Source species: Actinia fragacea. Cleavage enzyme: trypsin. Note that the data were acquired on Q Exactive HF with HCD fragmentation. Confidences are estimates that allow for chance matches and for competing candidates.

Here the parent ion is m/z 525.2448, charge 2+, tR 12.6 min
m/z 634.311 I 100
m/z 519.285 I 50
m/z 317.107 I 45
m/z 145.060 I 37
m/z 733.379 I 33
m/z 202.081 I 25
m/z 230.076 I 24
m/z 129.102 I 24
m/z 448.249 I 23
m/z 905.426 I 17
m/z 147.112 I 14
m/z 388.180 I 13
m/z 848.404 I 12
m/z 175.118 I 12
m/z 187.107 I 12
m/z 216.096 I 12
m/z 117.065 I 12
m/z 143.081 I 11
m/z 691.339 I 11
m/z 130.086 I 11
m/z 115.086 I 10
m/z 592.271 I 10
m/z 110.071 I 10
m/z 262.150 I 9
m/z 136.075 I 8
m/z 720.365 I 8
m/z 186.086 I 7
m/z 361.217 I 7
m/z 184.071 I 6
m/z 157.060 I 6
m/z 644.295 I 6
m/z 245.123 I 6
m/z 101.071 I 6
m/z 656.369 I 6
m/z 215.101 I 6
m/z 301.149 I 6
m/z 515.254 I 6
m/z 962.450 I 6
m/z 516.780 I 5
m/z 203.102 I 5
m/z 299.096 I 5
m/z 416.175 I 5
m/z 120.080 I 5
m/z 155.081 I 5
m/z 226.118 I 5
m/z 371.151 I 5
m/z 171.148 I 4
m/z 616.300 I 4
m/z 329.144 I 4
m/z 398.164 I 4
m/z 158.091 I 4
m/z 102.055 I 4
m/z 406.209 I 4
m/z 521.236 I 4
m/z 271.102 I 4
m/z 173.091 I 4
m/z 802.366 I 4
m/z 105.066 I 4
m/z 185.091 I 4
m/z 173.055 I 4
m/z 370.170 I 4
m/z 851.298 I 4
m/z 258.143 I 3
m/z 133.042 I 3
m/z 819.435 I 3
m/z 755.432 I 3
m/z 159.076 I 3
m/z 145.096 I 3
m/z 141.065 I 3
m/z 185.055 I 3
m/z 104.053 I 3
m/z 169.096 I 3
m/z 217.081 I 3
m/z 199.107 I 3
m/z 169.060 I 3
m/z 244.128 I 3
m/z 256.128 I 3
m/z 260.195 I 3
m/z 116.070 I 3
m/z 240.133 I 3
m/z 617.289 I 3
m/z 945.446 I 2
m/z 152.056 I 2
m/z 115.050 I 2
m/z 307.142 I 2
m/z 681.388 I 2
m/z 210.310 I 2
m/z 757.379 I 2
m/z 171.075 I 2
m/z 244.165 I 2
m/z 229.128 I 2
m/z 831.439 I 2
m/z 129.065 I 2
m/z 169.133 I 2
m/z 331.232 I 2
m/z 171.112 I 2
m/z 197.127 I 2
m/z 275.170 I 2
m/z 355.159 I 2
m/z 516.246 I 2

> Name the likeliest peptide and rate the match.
{"SGGDVDASVSR": "99%"}

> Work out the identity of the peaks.
  175.118 y1
  262.150 y2
  361.217 y3
  448.249 y4
  519.285 y5
  634.311 y6
  733.379 y7
  848.404 y8
  905.426 y9
  962.450 y10
  145.060 b2
  202.081 b3
  317.107 b4
  416.175 b5
  158.091 y1-NH3
  245.123 y2-NH3
  616.300 y6-H2O
  617.289 y6-NH3
  184.071 b3-H2O
  299.096 b4-H2O
  398.164 b5-H2O
  117.065 a2
  388.180 a5
  115.050 int GG
  141.065 int AS-H2O
  159.076 int AS
  169.096 int SV-H2O
  173.055 int GD
  187.107 int SV
  215.101 int DV
  230.076 int GGD
  240.133 int ASV-H2O
  258.143 int ASV
  329.144 int GGDV

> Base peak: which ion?
The annotation at m/z 634.311 is y6, which stands for the last 6 residues (DASVSR), charge 1+.

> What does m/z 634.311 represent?
Peak m/z 634.311 -> y6: the last 6 residues (DASVSR), charge 1+.